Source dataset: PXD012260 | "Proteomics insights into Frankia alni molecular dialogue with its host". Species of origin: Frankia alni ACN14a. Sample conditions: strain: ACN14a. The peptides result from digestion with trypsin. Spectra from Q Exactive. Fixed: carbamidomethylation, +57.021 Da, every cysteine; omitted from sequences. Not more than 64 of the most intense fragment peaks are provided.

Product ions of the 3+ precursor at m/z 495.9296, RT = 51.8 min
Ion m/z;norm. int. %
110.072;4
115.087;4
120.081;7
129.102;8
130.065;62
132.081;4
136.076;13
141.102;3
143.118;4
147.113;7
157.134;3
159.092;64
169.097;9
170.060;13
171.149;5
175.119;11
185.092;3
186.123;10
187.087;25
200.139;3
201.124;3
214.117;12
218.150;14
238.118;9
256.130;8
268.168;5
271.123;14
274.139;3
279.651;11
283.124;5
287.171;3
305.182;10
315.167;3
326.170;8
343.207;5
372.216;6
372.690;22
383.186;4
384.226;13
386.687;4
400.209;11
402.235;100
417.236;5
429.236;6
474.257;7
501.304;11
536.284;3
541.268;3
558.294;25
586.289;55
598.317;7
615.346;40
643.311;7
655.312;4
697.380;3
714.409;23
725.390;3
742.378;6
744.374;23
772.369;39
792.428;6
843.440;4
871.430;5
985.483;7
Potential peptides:
#1 RGWWWVNVPSAK 99%
Mods: none; Molecular formula: C72H100N20O15; Error: -0.5 ppm; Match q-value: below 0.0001; Protein match: Malto-oligosyltrehalose trehalohydrolase (treZ, Q0RNX1); Residues: 34-45; Order taken from the database: R1-W3
Peak labels:
* 129.102 = y1-H2O+
* 147.113 = y1+
* 159.092 = immonium W
* 185.092 = internal PS
* 186.123 = internal VN-CO
* 200.139 = y2-H2O+
* 201.124 = y2-NH3+
* 214.117 = internal VN
* 218.150 = y2+
* 238.118 = internal PSA-H2O
* 256.130 = internal PSA
* 287.171 = y3-H2O+
* 305.182 = y3+
* 372.216 = a3+
* 383.186 = b3-NH3+
* 384.226 = y4-H2O+
* 386.687 = b5++
* 400.209 = b3+
* 402.235 = y4+
* 501.304 = y5+
* 558.294 = a4+
* 586.289 = b4+
* 598.317 = y6-NH3+
* 615.346 = y6+
* 714.409 = y7+
* 744.374 = a5+
* 772.369 = b5+
* 843.440 = a6+
* 871.430 = b6+
* 985.483 = b7+